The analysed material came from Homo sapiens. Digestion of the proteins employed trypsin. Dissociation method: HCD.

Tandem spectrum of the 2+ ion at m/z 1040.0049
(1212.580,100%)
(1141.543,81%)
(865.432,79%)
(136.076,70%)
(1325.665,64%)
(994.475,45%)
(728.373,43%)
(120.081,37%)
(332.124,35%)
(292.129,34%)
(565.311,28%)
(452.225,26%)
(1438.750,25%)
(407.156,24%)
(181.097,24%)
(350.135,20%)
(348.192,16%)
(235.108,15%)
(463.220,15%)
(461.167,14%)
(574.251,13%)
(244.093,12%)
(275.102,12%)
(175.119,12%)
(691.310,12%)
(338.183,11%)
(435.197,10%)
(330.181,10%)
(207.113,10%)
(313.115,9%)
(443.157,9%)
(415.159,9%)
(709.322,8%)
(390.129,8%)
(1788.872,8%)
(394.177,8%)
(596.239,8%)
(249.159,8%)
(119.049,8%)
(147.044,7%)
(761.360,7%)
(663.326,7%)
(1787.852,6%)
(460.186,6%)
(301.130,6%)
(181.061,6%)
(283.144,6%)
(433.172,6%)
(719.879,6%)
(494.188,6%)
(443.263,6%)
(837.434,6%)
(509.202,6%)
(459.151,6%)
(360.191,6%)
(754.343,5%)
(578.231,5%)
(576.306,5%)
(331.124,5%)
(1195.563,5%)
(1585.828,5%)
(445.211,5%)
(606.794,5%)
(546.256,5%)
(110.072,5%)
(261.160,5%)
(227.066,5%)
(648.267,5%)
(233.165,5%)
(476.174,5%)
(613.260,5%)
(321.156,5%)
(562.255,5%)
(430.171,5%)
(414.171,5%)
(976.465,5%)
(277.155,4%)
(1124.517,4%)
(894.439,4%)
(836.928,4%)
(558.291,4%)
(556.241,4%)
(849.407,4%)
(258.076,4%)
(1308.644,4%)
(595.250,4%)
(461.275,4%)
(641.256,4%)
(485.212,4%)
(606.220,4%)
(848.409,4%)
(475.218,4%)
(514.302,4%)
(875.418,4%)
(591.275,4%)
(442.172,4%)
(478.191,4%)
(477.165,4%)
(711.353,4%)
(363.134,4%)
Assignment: YQDSFLLAFEHYINYR
Match probability: 0.99
Alternatives: none
Chemical formula: C99H135N23O27
Precursor error: +2.6 ppm
Share of listed intensity explained: 78%
Backbone bonds with an ion: 14 of 15
From protein: Thyroid hormone receptor beta (THRB, P10828)
Order not shown by the fragments: Y1-Q2
Marked peaks: 110.072 = imm(H), 120.081 = imm(F), 136.076 = imm(Y), 175.119 = y1, 207.113 = int SF-28, 233.165 = int FL-28, 235.108 = int SF, 244.093 = int QD, 249.159 = int YI-28, 261.160 = int FL, 275.102 = b2-17, 277.155 = int YI, 292.129 = b2, 301.130 = int HY, 313.115 = int QDS-18, 321.156 = y2-17, 330.181 = int SFL-18, 331.124 = int QDS, 332.124 = int DSF-18, 338.183 = y2, 348.192 = int SFL, 350.135 = int DSF, 390.129 = b3-17, 407.156 = b3, 430.171 = int EHY, 435.197 = y3-17, 452.225 = y3, 461.275 = int SFLL, 463.220 = int DSFL, 476.174 = b4-18, 477.165 = b4-17, 478.191 = int QDSF, 485.212 = int AFEH, 494.188 = b4, 565.311 = y4, 606.794 = y9^2+, 613.260 = a5, 641.256 = b5, 711.353 = y5-17, 719.879 = y11^2+, 728.373 = y5, 754.343 = b6, 836.928 = y13^2+, 837.434 = y13^2+ isotope, 848.409 = y6-17, 849.407 = b7-18, 865.432 = y6, 894.439 = y14^2+, 976.465 = y7-18, 994.475 = y7, 1124.517 = y8-17, 1141.543 = y8, 1195.563 = y9-17, 1212.580 = y9, 1308.644 = y10-17, 1325.665 = y10, 1438.750 = y11, 1585.828 = y12